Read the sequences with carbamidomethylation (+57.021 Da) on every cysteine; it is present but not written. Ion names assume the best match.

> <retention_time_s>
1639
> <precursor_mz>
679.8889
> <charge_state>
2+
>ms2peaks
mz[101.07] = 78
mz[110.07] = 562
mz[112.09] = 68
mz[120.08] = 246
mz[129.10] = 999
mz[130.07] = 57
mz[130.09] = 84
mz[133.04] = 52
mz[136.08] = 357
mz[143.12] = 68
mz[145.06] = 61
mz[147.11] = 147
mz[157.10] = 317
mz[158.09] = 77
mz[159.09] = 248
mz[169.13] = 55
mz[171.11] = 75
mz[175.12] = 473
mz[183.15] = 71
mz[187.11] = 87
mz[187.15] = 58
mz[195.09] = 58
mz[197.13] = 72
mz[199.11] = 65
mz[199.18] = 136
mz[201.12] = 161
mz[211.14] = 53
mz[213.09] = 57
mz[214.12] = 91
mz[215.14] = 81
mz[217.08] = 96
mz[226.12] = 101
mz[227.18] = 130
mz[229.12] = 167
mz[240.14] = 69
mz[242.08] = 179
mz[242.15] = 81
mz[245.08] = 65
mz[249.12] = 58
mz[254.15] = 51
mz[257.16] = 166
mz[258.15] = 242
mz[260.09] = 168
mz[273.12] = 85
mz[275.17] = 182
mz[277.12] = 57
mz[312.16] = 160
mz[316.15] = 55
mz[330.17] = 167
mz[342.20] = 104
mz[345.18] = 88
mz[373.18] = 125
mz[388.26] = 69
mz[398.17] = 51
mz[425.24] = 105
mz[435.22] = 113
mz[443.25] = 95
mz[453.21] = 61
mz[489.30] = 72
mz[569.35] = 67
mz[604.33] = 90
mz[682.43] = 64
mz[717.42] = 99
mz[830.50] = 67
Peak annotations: 147.11 = y1+ | 275.17 = y2+ | 388.26 = y3+ | 489.30 = y4+ | 604.33 = y5+ | 717.42 = y6+ | 830.50 = y7+ | 157.10 = b2+ | 214.12 = b3+ | 130.09 = y1-NH3+ | 257.16 = y2-H2O+ | 258.15 = y2-NH3+ | 398.17 = b5-H2O+ | 129.10 = a2+ | 242.08 = internal GSD-H2O | 260.09 = internal GSD | 312.16 = internal LDT-H2O | 316.15 = internal SDL | 330.17 = internal LDT | 342.20 = internal DLI | 373.18 = internal GSDL | 443.25 = internal ILDT | 101.07 = imm Q
Assignment: GVGSDLILDTIQK
Certainty: toss-up
Runners-up: GVGSDIILDTIQK - toss-up
These differ only by I and L, which have the same mass.

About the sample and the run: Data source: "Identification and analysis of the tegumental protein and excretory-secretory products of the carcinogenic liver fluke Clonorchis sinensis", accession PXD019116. The study's record names Rattus norvegicus and Clonorchis sinensis. Recorded for this sample: time: adult stage. The proteins had been digested by trypsin. Instrument of acquisition: LTQ Orbitrap Elite.